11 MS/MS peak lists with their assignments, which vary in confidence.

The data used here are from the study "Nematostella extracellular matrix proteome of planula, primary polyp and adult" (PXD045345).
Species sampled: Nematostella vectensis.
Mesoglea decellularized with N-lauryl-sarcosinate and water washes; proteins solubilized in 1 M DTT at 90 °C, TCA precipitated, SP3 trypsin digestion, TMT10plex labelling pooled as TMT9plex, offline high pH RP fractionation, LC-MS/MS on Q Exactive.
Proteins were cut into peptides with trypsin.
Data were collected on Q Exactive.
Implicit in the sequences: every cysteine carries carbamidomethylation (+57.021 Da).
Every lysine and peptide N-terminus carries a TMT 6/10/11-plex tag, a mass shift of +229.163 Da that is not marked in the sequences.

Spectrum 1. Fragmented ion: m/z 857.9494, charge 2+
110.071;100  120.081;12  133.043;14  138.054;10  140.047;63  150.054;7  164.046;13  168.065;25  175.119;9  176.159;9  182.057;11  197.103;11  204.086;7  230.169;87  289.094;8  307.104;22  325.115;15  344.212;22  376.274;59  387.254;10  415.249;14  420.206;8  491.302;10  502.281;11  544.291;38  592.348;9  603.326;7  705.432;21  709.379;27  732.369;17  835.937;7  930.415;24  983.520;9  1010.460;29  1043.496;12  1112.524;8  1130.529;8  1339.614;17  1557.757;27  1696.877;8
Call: NASTEYDLTDK
Confidence: 0.99
PTMs: only the fixed ones | Share of listed intensity explained: 39% | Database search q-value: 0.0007 | Species: Nematostella vectensis | Specificity: one end was not made by the enzyme
Fragment annotation:
376.274: y1
491.302: y2
592.348: y3
705.432: y4
983.520: y6
344.212: b1
415.249: b2
502.281: b3
603.326: b4
732.369: b5
1010.460: b7
1339.614: b10
387.254: a2
230.169: intact tag

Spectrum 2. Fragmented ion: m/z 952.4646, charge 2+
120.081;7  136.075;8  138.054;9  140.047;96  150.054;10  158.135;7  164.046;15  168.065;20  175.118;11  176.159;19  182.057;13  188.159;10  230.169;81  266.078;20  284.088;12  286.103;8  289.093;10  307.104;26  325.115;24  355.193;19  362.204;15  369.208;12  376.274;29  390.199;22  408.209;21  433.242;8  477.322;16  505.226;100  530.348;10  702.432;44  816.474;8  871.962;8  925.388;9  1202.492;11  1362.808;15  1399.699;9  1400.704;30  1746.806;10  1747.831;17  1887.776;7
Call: CN(+0.98)SGFEYNPQTK
Confidence: 0.99
PTMs: deamidation on N2 | Share of listed intensity explained: 43% | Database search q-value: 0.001 | Species: Nematostella vectensis
Fragment annotation:
376.274: y1
477.322: y2
702.432: y4
816.474: y5
1399.699: y10
390.199: b1
505.226: b2
925.388: b6
1202.492: b8
362.204: a1
120.081: imm. F
136.075: imm. Y
230.169: intact tag

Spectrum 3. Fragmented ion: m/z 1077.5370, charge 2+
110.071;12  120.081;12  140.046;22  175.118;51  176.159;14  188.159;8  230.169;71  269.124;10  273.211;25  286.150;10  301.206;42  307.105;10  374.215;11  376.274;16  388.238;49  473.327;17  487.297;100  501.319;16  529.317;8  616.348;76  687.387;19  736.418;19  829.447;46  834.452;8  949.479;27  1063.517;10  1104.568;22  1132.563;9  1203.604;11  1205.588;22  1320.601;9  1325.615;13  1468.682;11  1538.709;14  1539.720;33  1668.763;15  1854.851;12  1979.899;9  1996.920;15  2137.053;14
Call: ASIDAFDNFDNIN(+0.98)LAQR
Confidence: 0.95
PTMs: deamidation on N13 | Share of listed intensity explained: 71% | Species: Nematostella vectensis
Fragment annotation:
175.118: y1
374.215: y3
487.297: y4
829.447: y7
1205.588: y10
1320.601: y11
1538.709: y13
301.206: b1
388.238: b2
501.319: b3
616.348: b4
687.387: b5
834.452: b6
949.479: b7
1063.517: b8
1325.615: b10
286.150: y2-NH3
273.211: a1
473.327: a3
120.081: imm. F
230.169: intact tag

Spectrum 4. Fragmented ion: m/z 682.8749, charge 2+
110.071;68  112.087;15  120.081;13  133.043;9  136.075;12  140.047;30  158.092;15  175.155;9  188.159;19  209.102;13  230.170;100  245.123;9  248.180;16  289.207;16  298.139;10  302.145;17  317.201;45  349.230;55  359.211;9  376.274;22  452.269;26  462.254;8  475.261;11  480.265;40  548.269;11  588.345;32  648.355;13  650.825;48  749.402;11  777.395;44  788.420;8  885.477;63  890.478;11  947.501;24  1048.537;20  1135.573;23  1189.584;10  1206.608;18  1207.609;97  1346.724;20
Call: SYPAEIGVGSR
Confidence: 0.99
PTMs: only the fixed ones | Share of listed intensity explained: 53% | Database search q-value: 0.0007 | Species: Nematostella vectensis | Specificity: one end was not made by the enzyme
Fragment annotation:
475.261: y5
588.345: y6
788.420: y8
885.477: y9
1048.537: y10
317.201: b1
480.265: b2
648.355: b4
777.395: b5
890.478: b6
947.501: b7
158.092: y1-NH3
245.123: y2-NH3
302.145: y3-NH3
462.254: b2-H2O
289.207: a1
452.269: a2
749.402: a5
298.139: internal PAE
112.087: imm. R-NH3
136.075: imm. Y
230.170: intact tag

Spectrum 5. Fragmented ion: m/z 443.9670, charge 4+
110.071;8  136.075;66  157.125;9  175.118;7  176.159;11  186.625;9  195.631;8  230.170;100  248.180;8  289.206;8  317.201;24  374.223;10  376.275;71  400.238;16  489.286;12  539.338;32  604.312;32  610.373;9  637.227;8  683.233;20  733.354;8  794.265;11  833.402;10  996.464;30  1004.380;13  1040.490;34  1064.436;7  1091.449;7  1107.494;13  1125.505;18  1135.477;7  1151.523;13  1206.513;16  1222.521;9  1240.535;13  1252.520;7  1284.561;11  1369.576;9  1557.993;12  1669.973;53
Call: not identified

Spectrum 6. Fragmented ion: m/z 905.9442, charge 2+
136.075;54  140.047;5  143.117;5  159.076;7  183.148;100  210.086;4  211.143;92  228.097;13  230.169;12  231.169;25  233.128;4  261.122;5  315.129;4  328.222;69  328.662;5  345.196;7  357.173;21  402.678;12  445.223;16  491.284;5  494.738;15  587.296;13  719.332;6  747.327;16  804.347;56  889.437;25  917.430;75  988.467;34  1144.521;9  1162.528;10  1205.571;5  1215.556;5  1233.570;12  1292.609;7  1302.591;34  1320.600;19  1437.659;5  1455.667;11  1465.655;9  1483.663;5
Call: N(+0.98)NQCGIASSASYPLV
Confidence: 0.95
PTMs: deamidation on N1 | Share of listed intensity explained: 87% | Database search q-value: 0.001 | Species: Nematostella vectensis
Fragment annotation:
231.169: y2
328.222: y3
491.284: y4
345.196: b1
587.296: b3
747.327: b4
804.347: b5
917.430: b6
988.467: b7
1162.528: b9
1233.570: b10
1320.600: b11
1483.663: b12
1144.521: b9-H2O
1215.556: b10-H2O
1302.591: b11-H2O
1465.655: b12-H2O
719.332: a4
889.437: a6
1205.571: a10
1292.609: a11
1455.667: a12
159.076: internal AS
183.148: internal PL-CO
211.143: internal PL
233.128: internal YP-CO
261.122: internal YP
136.075: imm. Y
230.169: intact tag

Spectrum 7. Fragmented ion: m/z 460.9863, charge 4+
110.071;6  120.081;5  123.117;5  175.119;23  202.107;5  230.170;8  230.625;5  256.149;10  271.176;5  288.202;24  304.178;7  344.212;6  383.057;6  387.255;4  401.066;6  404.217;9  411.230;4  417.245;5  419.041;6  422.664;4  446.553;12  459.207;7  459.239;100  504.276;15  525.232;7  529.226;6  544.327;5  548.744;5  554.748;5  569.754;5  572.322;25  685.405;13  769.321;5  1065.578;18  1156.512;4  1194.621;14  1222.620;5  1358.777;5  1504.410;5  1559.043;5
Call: NDLLVASLEDSEIR and a calcium ion in place of two protons (+37.947 Da), position not fixed by the fragments
Confidence: 0.90
Species: Nematostella vectensis
Fragment annotation:
175.119: y1
288.202: y2
417.245: y3
504.276: y4
529.226: y9²⁺
1156.512: y10
344.212: b1
459.239: b2
572.322: b3
685.405: b4
1222.620: b9
271.176: y2-NH3
569.754: y10-H2O²⁺
544.327: a3
1194.621: a9
230.170: intact tag

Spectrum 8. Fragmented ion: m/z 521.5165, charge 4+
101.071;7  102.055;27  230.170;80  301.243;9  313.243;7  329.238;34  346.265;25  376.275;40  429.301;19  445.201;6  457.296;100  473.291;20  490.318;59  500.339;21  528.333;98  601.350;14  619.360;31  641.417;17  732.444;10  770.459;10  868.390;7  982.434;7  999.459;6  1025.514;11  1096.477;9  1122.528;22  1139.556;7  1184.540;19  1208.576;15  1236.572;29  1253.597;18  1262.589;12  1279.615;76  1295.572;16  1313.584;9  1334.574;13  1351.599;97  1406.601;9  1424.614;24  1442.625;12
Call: VQALEEANNDLENK and a calcium ion in place of two protons (+37.947 Da), position not fixed by the fragments
Confidence: 0.90
Species: Homo sapiens
Fragment annotation:
376.275: y1
490.318: y2
619.360: y3
732.444: y4
999.459: y6
1184.540: y8
1313.584: y9
1442.625: y10
329.238: b1
457.296: b2
528.333: b3
641.417: b4
770.459: b5
1351.599: b10
473.291: y2-NH3
601.350: y3-H2O
868.390: y5-NH3
982.434: y6-NH3
1096.477: y7-NH3
1295.572: y9-H2O
1424.614: y10-H2O
1334.574: b10-NH3
301.243: a1
429.301: a2
500.339: a3
101.071: imm. Q
102.055: imm. E
230.170: intact tag

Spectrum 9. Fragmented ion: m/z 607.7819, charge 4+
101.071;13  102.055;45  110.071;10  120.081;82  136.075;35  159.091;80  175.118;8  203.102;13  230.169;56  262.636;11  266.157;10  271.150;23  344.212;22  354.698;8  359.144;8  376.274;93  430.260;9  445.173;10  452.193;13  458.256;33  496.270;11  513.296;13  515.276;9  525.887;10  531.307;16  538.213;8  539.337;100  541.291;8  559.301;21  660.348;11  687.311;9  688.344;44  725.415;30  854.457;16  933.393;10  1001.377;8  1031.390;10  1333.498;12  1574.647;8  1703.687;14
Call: NNTEFSDEELQEWYK and a calcium ion in place of two protons (+37.947 Da), position not fixed by the fragments
Confidence: 0.90
Species: Nematostella vectensis
Fragment annotation:
376.274: y1
539.337: y2
725.415: y3
854.457: y4
344.212: b1
458.256: b2
559.301: b3
688.344: b4
1333.498: b9
1574.647: b11
1703.687: b12
354.698: y3-NH3²⁺
541.291: b3-H2O
430.260: a2
531.307: a3
660.348: a4
101.071: imm. Q
102.055: imm. E
120.081: imm. F
136.075: imm. Y
159.091: imm. W
230.169: intact tag

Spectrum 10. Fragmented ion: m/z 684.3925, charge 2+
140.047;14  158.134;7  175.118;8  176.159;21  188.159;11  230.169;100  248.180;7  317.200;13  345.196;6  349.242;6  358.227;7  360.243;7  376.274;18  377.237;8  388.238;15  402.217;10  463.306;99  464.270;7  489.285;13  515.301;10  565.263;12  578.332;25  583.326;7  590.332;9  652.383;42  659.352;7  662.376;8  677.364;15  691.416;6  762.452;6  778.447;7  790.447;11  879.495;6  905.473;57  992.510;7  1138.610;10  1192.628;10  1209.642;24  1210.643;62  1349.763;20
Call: SATTSLN(+0.98)SK
Confidence: 0.99
PTMs: deamidation on N7 | Share of listed intensity explained: 57% | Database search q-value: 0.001 | Species: Nematostella vectensis
Fragment annotation:
376.274: y1
463.306: y2
578.332: y3
691.416: y4
778.447: y5
879.495: y6
317.200: b1
388.238: b2
489.285: b3
590.332: b4
677.364: b5
790.447: b6
905.473: b7
992.510: b8
659.352: b5-H2O
360.243: a2
762.452: a6
230.169: intact tag

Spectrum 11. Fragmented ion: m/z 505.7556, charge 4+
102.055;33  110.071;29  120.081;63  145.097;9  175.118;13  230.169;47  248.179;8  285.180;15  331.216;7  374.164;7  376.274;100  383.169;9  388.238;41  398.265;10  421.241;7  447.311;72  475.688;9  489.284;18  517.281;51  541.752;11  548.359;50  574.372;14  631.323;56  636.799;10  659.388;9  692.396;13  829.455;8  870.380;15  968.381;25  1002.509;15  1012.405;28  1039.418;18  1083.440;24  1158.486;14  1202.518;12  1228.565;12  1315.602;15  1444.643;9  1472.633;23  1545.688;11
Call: TGENVEDAFLETAK and a potassium ion in place of a proton (+37.956 Da), position not fixed by the fragments
Confidence: 0.90
Species: Nematostella vectensis
Fragment annotation:
376.274: y1
447.311: y2
548.359: y3
331.216: b1
388.238: b2
517.281: b3
631.323: b4
1472.633: b11
659.388: y4-H2O
636.799: y9-H2O²⁺
489.284: a3
1444.643: a11
102.055: imm. E
120.081: imm. F
230.169: intact tag